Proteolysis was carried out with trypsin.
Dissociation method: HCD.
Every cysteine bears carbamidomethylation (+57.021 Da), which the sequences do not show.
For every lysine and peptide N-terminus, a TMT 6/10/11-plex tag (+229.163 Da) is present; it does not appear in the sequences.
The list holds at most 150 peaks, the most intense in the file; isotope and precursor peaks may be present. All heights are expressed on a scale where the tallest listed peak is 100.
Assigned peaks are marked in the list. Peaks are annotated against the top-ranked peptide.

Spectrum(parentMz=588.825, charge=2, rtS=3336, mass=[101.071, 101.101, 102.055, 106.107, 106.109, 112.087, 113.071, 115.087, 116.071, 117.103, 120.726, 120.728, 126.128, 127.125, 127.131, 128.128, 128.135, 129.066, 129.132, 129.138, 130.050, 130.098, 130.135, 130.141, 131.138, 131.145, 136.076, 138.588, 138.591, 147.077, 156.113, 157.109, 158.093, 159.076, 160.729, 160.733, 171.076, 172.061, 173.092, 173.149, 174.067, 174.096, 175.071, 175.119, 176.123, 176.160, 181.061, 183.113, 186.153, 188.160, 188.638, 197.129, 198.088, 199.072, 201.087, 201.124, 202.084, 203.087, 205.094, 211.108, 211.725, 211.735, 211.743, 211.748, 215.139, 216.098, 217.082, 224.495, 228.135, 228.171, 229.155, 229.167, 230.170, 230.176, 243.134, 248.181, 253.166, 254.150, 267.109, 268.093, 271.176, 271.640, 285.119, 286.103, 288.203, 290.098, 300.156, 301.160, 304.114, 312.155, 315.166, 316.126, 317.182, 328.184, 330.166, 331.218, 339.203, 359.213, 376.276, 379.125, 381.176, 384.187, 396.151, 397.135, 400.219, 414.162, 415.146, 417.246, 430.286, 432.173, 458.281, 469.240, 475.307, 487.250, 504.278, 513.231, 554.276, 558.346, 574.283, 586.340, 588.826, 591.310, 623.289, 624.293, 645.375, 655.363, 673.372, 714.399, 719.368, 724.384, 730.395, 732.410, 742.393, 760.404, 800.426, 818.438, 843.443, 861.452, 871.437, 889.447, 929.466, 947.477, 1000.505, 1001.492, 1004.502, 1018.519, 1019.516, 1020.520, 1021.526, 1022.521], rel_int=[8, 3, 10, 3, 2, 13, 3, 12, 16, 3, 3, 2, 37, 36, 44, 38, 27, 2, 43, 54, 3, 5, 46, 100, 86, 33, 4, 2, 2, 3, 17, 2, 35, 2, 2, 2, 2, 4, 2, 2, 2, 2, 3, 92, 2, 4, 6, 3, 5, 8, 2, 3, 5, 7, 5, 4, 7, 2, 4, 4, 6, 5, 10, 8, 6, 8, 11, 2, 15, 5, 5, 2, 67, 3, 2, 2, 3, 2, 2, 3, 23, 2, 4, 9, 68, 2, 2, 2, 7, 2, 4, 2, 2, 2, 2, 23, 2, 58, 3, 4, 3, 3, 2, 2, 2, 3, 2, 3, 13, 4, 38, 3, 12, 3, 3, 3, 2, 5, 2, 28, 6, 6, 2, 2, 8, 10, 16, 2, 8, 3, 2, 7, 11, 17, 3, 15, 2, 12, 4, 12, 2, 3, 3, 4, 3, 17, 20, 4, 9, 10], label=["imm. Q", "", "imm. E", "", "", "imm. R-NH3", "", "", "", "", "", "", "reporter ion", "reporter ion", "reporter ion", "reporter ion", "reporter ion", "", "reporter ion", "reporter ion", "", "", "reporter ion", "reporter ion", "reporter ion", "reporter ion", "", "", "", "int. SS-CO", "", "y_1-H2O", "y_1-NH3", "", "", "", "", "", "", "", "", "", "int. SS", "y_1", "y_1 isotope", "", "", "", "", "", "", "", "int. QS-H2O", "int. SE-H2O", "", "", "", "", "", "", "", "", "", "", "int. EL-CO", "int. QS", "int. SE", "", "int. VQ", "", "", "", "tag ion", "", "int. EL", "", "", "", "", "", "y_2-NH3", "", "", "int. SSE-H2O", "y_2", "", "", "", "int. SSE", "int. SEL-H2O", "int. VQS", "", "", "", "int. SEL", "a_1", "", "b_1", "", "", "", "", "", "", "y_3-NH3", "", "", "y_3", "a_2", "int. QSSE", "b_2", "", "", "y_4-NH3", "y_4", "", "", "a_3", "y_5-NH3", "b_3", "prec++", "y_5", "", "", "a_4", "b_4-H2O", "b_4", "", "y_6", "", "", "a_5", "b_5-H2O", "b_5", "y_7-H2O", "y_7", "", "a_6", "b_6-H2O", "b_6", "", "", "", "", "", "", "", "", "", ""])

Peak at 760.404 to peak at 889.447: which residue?
The residue matching the gap of 129.043 is glutamate (E), residue mass 129.043.

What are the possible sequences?
* EVQSSELR (confidence 99%)

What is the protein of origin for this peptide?
GH01576p (msk, Q86NK4), residues 770 to 777.